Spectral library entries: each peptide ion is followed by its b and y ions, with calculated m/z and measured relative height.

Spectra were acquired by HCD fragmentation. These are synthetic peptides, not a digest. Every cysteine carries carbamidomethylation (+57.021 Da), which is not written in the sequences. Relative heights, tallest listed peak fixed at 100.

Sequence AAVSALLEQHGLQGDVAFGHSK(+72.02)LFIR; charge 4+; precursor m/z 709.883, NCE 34
BEGIN PEAKS
143.081;64 b2
175.119;46 y1
242.150;39 b3
288.203;14 y2
329.182;17 b4
400.219;14 b5
435.271;18 y3
486.785;42 y7^2
513.303;8 b6
515.296;29 y8^2
548.355;18 y4
588.830;35 y9^2
624.348;28 y10^2
652.015;24 y17^3
673.883;27 y11^2
694.701;6 y18^3
731.396;3 y12^2
737.715;11 y19^3
748.472;29 y5
759.907;27 y13^2
775.410;41 y20^3
813.104;34 y21^3
823.936;12 y14^2
835.504;90 y6
836.783;27 y22^3
865.794;49 y23^3
880.478;9 y15^2
898.817;11 y24^3
908.989;61 y16^2
972.562;44 y7
977.518;64 y17^2
1029.584;100 y8
1041.548;7 y18^2
1077.569;9 b11
1106.069;20 y19^2
1162.611;19 y20^2
1176.652;68 y9
1247.690;51 y10
1346.758;16 y11
1518.806;19 y13
1646.865;7 y14
1816.970;4 y16
END PEAKS

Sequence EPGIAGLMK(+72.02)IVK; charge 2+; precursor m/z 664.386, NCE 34
BEGIN PEAKS
147.113;21 y1
227.103;4 b2
246.181;12 y2
284.124;7 b3
359.265;16 y3
397.208;12 b4
468.245;2 b5
559.381;17 y4
690.422;22 y5
803.506;10 y6
860.527;74 y7
931.565;100 y8
1044.649;3 y9
1101.670;16 y10
END PEAKS

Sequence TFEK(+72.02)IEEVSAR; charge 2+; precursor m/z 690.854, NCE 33
BEGIN PEAKS
175.119;35 y1
246.156;5 y2
249.123;33 b2
333.188;20 y3
378.166;9 b3
432.257;16 y4
502.275;6 y8^2
561.299;24 y5
578.282;13 b4
690.342;100 y6
803.426;88 y7
1003.542;49 y8
1048.520;4 b8
1132.584;64 y9
END PEAKS

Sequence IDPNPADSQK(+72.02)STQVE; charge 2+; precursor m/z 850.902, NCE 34
BEGIN PEAKS
148.060;58 y1
229.118;31 b2
247.129;100 y2
375.187;17 y3
440.214;48 b4
608.304;30 b6
723.331;28 b7
810.363;14 b8
938.421;32 b9
1138.537;31 b10
1225.570;18 b11
1261.591;23 y11
END PEAKS

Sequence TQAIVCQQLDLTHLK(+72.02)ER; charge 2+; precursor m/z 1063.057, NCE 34
BEGIN PEAKS
175.119;30 y1
230.114;56 b2
301.151;100 b3
304.162;8 y2
414.235;23 b4
504.278;17 y3
513.303;4 b5
617.362;15 y4
754.421;24 y5
855.468;13 y6
968.552;33 y7
1083.579;30 y8
1196.663;23 y9
1324.722;20 y10
1452.781;16 y11
END PEAKS

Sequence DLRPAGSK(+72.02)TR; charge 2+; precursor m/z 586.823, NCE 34
BEGIN PEAKS
175.119;6 y1
229.118;3 b2
276.167;1 y2
385.219;11 b3
394.717;7 y7^2
449.243;1 b8^2
472.767;4 y8^2
499.767;1 b9^2
529.309;100 y9^2
553.309;1 b5
563.315;1 y4
610.331;1 b6
620.336;3 y5
691.373;2 y6
697.363;1 b7
788.426;38 y7
897.479;4 b8
998.527;2 b9
END PEAKS

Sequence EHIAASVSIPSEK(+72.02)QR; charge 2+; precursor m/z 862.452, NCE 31
BEGIN PEAKS
175.119;10 y1
267.109;100 b2
303.178;1 y2
380.193;79 b3
451.230;31 b4
503.294;6 y3
522.267;25 b5
558.306;1 y9^2
609.299;7 b6
611.309;1 b12^2
632.336;2 y4
637.341;1 y11^2
708.367;4 b7
719.368;5 y5
795.400;6 b8
797.931;3 y14^2
816.421;67 y6
908.484;2 b9
929.505;17 y7
1016.537;47 y8
1115.605;18 y9
1202.638;35 y10
1221.611;1 b12
1273.675;29 y11
1344.712;36 y12
1457.796;17 y13
END PEAKS

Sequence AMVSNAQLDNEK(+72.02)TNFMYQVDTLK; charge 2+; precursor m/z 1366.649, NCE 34
BEGIN PEAKS
147.113;40 y1
203.085;98 b2
361.245;48 y3
476.271;100 y4
574.265;56 b6
575.340;35 y5
703.398;75 y6
866.462;89 y7
997.502;51 y8
1359.661;79 y11
END PEAKS

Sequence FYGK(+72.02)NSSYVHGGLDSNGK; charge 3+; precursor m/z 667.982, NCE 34
BEGIN PEAKS
147.113;44 y1
204.134;30 y2
311.139;34 b2
318.177;12 y3
368.160;8 b3
405.209;39 y4
442.715;38 y9^2
492.249;7 y10^2
520.236;17 y5
568.277;2 b4
573.781;6 y11^2
617.297;14 y12^2
660.813;24 y13^2
682.320;3 b5
690.342;20 y7
717.834;45 y14^2
747.363;96 y8
817.892;11 y15^2
846.403;83 y16^2
856.384;3 b7
884.422;100 y9
927.934;13 y17^2
928.416;11 b17^2
983.490;37 y10
1146.554;23 y11
1233.586;20 y12
1320.618;18 y13
1434.661;21 y14
END PEAKS

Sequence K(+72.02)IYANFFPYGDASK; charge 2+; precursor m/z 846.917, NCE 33
BEGIN PEAKS
147.113;6 y1
234.145;4 y2
305.182;9 y3
314.207;33 b2
420.209;4 y4
477.230;18 y5
477.271;17 b3
548.308;3 b4
640.294;8 y6
662.351;1 b5
737.346;100 y7
809.419;4 b6
884.415;32 y8
1031.483;12 y9
1145.526;14 y10
1216.563;17 y11
1379.627;27 y12
1492.711;2 y13
END PEAKS

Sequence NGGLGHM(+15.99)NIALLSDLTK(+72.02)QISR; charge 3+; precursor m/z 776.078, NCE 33
BEGIN PEAKS
175.119;29 y1
262.151;33 y2
375.235;18 y3
402.732;6 y6^2
503.294;36 y4
703.410;49 y5
804.457;82 y6
917.541;34 y7
1032.568;48 y8
1119.600;100 y9
1232.684;33 y10
1345.769;13 y11
1416.806;4 y12
END PEAKS